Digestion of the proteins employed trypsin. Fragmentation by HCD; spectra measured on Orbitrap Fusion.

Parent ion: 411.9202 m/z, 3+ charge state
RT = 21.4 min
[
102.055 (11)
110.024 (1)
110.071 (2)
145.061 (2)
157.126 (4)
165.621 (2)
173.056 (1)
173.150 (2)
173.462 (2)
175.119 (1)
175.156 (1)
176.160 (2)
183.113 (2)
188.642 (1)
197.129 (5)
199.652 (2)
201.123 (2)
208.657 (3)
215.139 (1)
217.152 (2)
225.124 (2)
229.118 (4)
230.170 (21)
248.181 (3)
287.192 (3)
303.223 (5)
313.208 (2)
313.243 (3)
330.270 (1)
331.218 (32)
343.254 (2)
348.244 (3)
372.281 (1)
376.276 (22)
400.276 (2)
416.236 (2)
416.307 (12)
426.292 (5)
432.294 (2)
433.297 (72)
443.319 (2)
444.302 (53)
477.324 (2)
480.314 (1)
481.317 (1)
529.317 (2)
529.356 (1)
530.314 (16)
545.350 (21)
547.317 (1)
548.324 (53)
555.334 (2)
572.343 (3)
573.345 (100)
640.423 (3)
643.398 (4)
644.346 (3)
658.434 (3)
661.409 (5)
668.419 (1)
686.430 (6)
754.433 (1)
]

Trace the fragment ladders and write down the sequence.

In neutral form, the 3+ precursor at m/z 411.9202 has a mass of 1232.739 Da.

The y series is read from the C-terminus and starts from water plus a proton (19.018):
y1 376.276: +357.258 = K(+229.16)
y2 433.297: +57.021 = G
y3 548.324: +115.027 = D
y4 661.409: +113.085 = L/I
From the final y ion to the whole peptide (MH+): 572.34 = an unread stretch

Here is the b series, read from the N-terminus and starting from a proton (1.007):
b1 331.218: +330.211 = T with the terminal +229.16
b2 444.302: +113.084 = L/I
b3 573.345: +129.043 = E
b4 686.430: +113.085 = L/I
How far from the last b ion to MH+ minus water? 529.31 = an unread stretch

The peptide (tmt)-TIELDGK(tmt) is the match, with a theoretical mass of 1232.738 Da. The steps do not tell L from I, so the letters chosen there are not shown by the ladders.

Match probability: 0.99
Explained peaks:
ion	m/z
Imm-E	102.055
int DG-CO	145.061
int DG	173.056
y1^2	188.642
int LD-CO	201.123
y2^2	217.152
int LD	229.118
tag ion	230.170
a1	303.223
b1	331.218
y1	376.276
a2	416.307
b2-H2O	426.292
y2	433.297
b2	444.302
y3-H2O	530.314
a3	545.350
y3	548.324
b3-H2O	555.334
b3	573.345
y4-H2O	643.398
a4	658.434
y4	661.409
b4-H2O	668.419
b4	686.430